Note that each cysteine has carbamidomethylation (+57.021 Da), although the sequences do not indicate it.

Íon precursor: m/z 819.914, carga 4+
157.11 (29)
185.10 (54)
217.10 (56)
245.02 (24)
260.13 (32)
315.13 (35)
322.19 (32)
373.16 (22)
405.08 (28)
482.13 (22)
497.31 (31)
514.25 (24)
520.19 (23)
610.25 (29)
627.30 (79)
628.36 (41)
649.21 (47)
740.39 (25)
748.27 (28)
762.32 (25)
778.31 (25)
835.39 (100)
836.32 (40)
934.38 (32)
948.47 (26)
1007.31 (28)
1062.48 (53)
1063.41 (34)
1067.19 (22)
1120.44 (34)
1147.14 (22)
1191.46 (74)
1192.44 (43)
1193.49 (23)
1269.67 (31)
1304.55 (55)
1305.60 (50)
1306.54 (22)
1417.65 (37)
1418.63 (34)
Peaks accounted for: 322.19 (y_2 +HR(+10.01)), 778.31 (y_6), 835.39 (y_7 +G), 948.47 (y_8 +L), 1062.48 (y_9 +N), 1191.46 (y_10 +E), 1304.55 (y_11 +L), 1417.65 (y_12 +L), 1067.19 (y_18^2+), 1147.14 (y_19^2+ +C), 514.25 (b_5), 627.30 (b_6 +I), 740.39 (b_7 +I), 610.25 (b_6-NH3), 157.11 (a_2), 185.10 (y_1 or b_2), 628.36 (b_6 isotope), 836.32 (y_7 isotope), 1063.41 (y_9 isotope), 1192.44 (y_10 isotope), 1305.60 (y_11 isotope), 1418.63 (y_12 isotope)
Candidate sequences: {"ALQSNIIPFCDEVMQLLLENLGNENVHR(+10.01)": 0.99}
Molecular formula: C135[13C]6H228N36[15N]4O45S2
Intensity explained: 63%
Bonds covered: 13 of 27
Species: Homo sapiens
Neutral mass: 3275.627 Da
Residues the ladder does not order: A1-N5, P8-F9, D11-L16, N23-V26, H27-R28

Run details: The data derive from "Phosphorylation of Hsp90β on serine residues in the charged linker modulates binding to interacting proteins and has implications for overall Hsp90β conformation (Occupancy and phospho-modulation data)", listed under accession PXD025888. The sample analysed here came from Homo sapiens. Spectra were acquired on Orbitrap Fusion. Fragments were measured at unit resolution, so match them within 0.5 m/z.